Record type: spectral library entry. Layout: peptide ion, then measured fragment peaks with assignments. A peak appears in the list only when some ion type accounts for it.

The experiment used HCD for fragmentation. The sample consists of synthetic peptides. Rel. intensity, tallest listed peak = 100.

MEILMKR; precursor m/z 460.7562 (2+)
660.422 : 100 [y5]
547.338 : 85 [y4]
261.090 : 77 [b2]
233.095 : 56 [a2]
789.465 : 53 [y6]
434.254 : 41 [y3]
175.119 : 23 [y1]
330.715 : 20 [y5(2+)]
386.231 : 14 [y6-H2O(2+)]
374.174 : 13 [b3]
303.214 : 8 [y2]
395.236 : 6 [y6(2+)]
771.453 : 5 [y6-H2O]
199.180 : 5 [internal IL-CO]
417.228 : 5 [y3-NH3]
215.139 : 4 [internal EI-CO]
530.312 : 4 [y4-NH3]
274.173 : 4 [y4(2+)]
227.176 : 4 [internal IL]
286.187 : 4 [y2-NH3]
260.143 : 3 [internal MK]
243.134 : 2 [internal EI]
452.242 : 2 [precursor-NH3(2+)]
356.219 : 2 [internal EIL]
487.254 : 1 [b4]
243.081 : 1 [b2-H2O]
104.053 : 1 [Imm-M]
451.747 : 1 [precursor-H2O(2+)]
338.207 : 1 [internal EIL-H2O]
Probability: 99%

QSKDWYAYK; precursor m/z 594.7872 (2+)
586.277 : 100 [precursor-NH3(2+)]
585.782 : 68 [precursor-H2O(2+)]
310.176 : 5 [y2]
147.113 : 5 [y1]
129.102 : 5 [y1-H2O]
845.381 : 4 [y6]
730.355 : 4 [y5]
973.478 : 3 [y7]
381.214 : 3 [y3]
862.376 : 2 [b7-NH3]
442.193 : 2 [b4-NH3]
544.276 : 2 [y4]
136.075 : 2 [Imm-Y]
1025.438 : 2 [b8-NH3]
861.387 : 2 [b7-H2O]
530.758 : 2 [y8(2+)]
1024.449 : 2 [b8-H2O]
130.086 : 2 [y1-NH3]
487.242 : 2 [y7(2+)]
198.087 : 1 [b2-H2O]
441.208 : 1 [b4-H2O]
1060.506 : 1 [y8]
879.399 : 1 [b7]
1042.455 : 1 [b8]
216.098 : 1 [b2]
Probability: 99%

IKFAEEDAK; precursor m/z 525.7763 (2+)
129.102 : 100 [y1-H2O]
809.367 : 75 [y7]
469.235 : 23 [y8(2+)]
218.150 : 23 [y2]
662.299 : 18 [y6]
242.186 : 12 [b2]
591.262 : 7 [y5]
462.220 : 6 [y4]
333.177 : 6 [y3]
389.255 : 6 [b3]
460.722 : 5 [y8-NH3(2+)]
937.463 : 5 [y8]
147.113 : 5 [y1]
833.406 : 4 [b7]
791.358 : 3 [y7-H2O]
348.155 : 2 [internal FAE]
445.157 : 2 [internal AEED]
225.160 : 2 [b2-NH3]
374.120 : 2 [internal EED]
219.113 : 2 [internal FA]
200.139 : 2 [y2-H2O]
130.087 : 2 [y1-NH3]
356.109 : 2 [internal EED-H2O]
444.210 : 2 [y4-H2O]
573.252 : 1 [y5-H2O]
477.196 : 1 [internal FAEE]
120.081 : 1 [Imm-F]
371.244 : 1 [b3-H2O]
201.087 : 1 [internal AE]
Probability: 99%